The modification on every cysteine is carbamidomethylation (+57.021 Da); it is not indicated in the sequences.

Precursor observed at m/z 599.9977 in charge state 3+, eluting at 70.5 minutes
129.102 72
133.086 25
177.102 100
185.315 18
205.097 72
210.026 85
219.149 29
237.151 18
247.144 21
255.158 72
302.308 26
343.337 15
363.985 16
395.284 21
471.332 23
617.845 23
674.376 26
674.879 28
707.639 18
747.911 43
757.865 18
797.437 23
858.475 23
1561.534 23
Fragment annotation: 129.102 is y_1-H2O+; 177.102 is a_2+; 205.097 is b_2+; 471.332 is y_4+; 617.845 is y_10++; 674.376 is y_11++; 674.879 is y_11++ 13C; 747.911 is y_12++; 797.437 is y_13++
Candidate: GFVFITFKEEEPVKK 90%
Bond coverage: 5 of 14; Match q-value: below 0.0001; Source protein: Heterogeneous nuclear ribonucleoprotein A/B (HNRNPAB, Q99729); Taxon: Homo sapiens; Stretches of unproven order: G1-F2, T6-E11, P12-K15

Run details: Species: Homo sapiens. Enzyme: trypsin.